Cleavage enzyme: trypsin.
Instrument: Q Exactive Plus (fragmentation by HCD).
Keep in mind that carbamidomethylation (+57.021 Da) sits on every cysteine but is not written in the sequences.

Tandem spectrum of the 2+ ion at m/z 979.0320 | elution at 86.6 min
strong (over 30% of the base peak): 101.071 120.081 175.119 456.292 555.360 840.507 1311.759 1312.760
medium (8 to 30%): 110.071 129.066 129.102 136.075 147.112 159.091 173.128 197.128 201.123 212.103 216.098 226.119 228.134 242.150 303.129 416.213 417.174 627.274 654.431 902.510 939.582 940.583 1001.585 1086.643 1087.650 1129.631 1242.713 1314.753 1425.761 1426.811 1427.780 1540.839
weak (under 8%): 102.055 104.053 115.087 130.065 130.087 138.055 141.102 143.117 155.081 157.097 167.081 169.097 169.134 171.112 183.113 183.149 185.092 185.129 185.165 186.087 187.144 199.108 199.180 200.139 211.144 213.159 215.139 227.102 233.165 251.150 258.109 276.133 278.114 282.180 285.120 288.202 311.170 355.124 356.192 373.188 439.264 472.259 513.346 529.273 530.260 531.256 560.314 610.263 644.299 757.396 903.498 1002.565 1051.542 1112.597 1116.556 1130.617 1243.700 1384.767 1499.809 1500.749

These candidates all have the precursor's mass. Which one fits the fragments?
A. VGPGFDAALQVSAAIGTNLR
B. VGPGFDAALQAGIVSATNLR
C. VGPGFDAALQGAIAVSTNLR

The answer is VGPGFDAALQVSAAIGTNLR, option A.

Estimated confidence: 99%
Assignments:
imm Q	101.071
imm F	120.081
a2+	129.102
b2+	157.097
y1+	175.119
y2+	288.202
b4+	311.170
y5+	560.314
b7+	644.299
y9+	902.510
y10+	1001.585
y11-NH3+	1112.597
y11+	1129.631
y12+	1242.713
y14+	1384.767
y15+	1499.809